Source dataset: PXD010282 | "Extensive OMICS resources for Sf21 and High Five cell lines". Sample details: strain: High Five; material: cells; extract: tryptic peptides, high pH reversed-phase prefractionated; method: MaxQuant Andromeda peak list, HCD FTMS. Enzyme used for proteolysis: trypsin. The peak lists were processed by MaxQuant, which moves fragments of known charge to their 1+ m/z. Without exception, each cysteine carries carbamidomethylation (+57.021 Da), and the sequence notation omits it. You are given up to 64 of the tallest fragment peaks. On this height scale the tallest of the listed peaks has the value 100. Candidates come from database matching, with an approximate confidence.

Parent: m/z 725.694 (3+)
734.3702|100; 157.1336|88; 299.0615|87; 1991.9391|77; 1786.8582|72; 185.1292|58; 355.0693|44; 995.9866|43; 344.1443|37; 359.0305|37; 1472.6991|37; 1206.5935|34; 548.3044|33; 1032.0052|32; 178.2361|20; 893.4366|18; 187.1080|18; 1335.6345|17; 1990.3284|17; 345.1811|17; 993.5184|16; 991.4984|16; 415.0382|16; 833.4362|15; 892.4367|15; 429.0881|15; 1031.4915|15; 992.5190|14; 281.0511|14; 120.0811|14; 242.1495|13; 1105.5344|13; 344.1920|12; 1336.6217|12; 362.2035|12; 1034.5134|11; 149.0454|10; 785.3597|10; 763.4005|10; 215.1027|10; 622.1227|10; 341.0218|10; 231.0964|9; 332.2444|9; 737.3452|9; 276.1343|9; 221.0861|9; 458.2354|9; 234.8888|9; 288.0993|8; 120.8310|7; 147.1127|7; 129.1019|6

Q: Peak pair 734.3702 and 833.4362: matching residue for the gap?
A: The gap amounts to 99.0660; the matching residue is valine (V) at residue mass 99.0684.

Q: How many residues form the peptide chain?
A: Its length is 22 residues.

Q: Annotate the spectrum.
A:
* 120.0811 = imm F
* 129.1019 = y(1)-H2O
* 147.1127 = y(1)
* 157.1336 = a(2)
* 185.1292 = b(2)
* 187.1080 = int SV
* 231.0964 = int ET
* 242.1495 = b(3)
* 276.1343 = int AGF
* 344.1920 = y(3)-H2O
* 345.1811 = y(3)-NH3
* 362.2035 = y(3)
* 548.3044 = y(5)
* 734.3702 = y(7)
* 833.4362 = y(8)
* 995.9866 = y(20)^2
* 1031.4915 = y(21)^2
* 1034.5134 = y(10)
* 1206.5935 = y(12)
* 1335.6345 = y(13)
* 1472.6991 = y(14)
* 1786.8582 = y(18)

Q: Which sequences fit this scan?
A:
1) LAGFGSAVHETASNVGESVQSK (high)

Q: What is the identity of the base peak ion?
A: m/z 734.3702 is assigned as y(7), that is, the last 7 residues (GESVQSK), charge 1+.

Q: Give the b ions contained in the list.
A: b2 and b3.